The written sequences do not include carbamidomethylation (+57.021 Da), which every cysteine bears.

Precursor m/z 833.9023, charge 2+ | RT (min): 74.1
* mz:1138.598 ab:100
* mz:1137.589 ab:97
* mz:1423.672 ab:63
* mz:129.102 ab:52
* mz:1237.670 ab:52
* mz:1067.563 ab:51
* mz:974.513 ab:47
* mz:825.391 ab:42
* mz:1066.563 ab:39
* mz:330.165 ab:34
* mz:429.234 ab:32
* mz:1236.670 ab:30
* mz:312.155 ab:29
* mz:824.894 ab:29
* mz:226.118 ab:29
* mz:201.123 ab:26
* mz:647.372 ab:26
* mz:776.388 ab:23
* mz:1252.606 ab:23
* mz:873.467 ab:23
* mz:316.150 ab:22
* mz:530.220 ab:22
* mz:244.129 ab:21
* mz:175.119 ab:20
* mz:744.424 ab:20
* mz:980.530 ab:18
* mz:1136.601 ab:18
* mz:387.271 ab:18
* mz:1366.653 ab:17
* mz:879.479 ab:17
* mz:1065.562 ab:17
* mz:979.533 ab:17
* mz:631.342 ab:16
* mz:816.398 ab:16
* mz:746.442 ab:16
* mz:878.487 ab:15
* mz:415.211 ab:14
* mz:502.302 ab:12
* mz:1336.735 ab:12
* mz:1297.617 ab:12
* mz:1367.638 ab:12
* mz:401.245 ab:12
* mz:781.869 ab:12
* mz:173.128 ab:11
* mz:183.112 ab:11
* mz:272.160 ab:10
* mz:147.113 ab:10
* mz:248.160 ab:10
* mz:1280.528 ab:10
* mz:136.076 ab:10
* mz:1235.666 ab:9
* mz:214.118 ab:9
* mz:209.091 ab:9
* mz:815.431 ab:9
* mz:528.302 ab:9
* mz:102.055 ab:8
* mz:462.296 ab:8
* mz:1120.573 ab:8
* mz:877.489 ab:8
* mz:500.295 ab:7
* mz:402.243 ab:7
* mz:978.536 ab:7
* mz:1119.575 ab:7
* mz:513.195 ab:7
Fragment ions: 1138.598 [y9 13C]; 1137.589 [y9]; 1423.672 [y12]; 974.513 [y8]; 825.391 [precursor-NH3^2]; 824.894 [precursor-H2O^2]; 226.118 [b2-H2O]; 776.388 [y13^2]; 1252.606 [y10]; 873.467 [y7]; 530.220 [b5]; 244.129 [b2]; 175.119 [y1]; 744.424 [y6]; 387.271 [y3]; 1366.653 [y11]; 631.342 [y5]; 502.302 [y4]; 1280.528 [b11]; 136.076 [immonium Y]; 102.055 [immonium E]; 1120.573 [y9-H2O 13C]; 1119.575 [y9-H2O]; 513.195 [b5-NH3]
Peptide call: DKGNDYTEIEDLVR (secure)
Molecular formula: C70H111N19O28
Matched intensity: 48%
Bonds covered: 12 of 13
Measured neutral mass: 1665.790 Da
Stretches of unproven order: L12-V13
Further peaks fit a co-eluting peptide: LSEVVASTMVGGATLTK (2+, m/z 832.45): 147.113 [y1]; 201.123 [b2]; 248.160 [y2]; 330.165 [b3]; 429.234 [b4]; 462.296 [y4]; 528.302 [b5]; 647.372 [y7]; 746.442 [y8]; 978.536 [y10]; 1065.562 [y11]; 1136.601 [y12]; 1235.666 [y13]

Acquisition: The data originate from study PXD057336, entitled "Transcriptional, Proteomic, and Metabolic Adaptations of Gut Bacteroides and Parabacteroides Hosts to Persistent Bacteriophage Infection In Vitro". The study asks how gut Bacteroides and Parabacteroides hosts adapt to persistent phage infection (crAss-like and other phages), allowing phage and host to coexist. Four phage-host pairs were serially co-cultured with phage, or without phage as controls, for 5 days in FAB medium, with 4 biological replicates each. Cell pellets and culture supernatants were collected at mid-log phase on day 5 for proteomics. The protease used was trypsin. Acquisition details: instrument Orbitrap Exploris 480, fragmentation HCD.